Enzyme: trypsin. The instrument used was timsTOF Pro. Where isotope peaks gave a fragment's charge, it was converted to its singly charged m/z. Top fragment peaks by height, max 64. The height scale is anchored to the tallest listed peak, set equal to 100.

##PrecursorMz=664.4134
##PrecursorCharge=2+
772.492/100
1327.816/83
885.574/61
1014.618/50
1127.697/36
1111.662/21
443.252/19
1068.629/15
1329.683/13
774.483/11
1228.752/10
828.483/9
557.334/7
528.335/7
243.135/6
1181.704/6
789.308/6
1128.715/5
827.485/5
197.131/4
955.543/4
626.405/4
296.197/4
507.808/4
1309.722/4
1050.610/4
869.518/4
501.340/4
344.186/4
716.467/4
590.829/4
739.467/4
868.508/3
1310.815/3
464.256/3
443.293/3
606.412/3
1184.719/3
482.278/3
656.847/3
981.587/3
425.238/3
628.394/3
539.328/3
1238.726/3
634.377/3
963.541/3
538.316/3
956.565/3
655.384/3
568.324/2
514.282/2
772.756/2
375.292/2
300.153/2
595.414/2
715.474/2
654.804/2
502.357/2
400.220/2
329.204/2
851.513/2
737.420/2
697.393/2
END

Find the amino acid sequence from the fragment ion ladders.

The precursor at m/z 664.4134, charge 2+, has a neutral mass of 1326.812 Da.

The y series is read from the C-terminus and starts from water plus a proton (19.018):
y ion 501.340: +482.322 = an unassigned stretch
y ion 715.474: +214.134 = tentatively L/I + T, order unknown
y ion 772.492: +57.018 = G
y ion 885.574: +113.082 = L/I
y ion 1014.618: +129.044 = E
y ion 1127.697: +113.079 = L/I
y ion 1228.752: +101.055 = T
MH+ minus the last y ion: 99.07 = V

From a start of one proton (1.007), the b ions read from the N-terminal end:
b ion 443.252: +442.245 = an unassigned stretch
b ion 827.485: +384.233 = an unassigned stretch
b ion 955.543: +128.058 = Q
b ion 1068.629: +113.086 = L/I
b ion 1181.704: +113.075 = L/I
Delta (MH+ - H2O - last b): 128.10 = K

Combined: VTLELG<gap 214.134>QLLK. These steps give only the mass of each gap. L = Leu or Ile.

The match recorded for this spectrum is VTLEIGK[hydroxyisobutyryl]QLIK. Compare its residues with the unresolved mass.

The gap of 214.134 is K[hydroxyisobutyryl], calculated 214.132.
Its calculated mass is 1326.812 Da, and the precursor gives 1326.812.

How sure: high
What each peak is: 772.492 y6 | 1327.816 precursor | 885.574 y7 | 1014.618 y8 | 1127.697 y9 | 443.252 b4 | 1068.629 b9 | 1228.752 y10 | 243.135 int(LE) | 1181.704 b10 | 827.485 b7 | 955.543 b8 | 296.197 b3-H2O | 507.808 y8²⁺ | 1050.610 b9-H2O | 501.340 y4 | 443.293 y7²⁺ | 425.238 b4-H2O | 538.316 b5-H2O | 300.153 int(EIG) | 715.474 y5 | 400.220 int(GK[hydroxyisobutyryl]Q)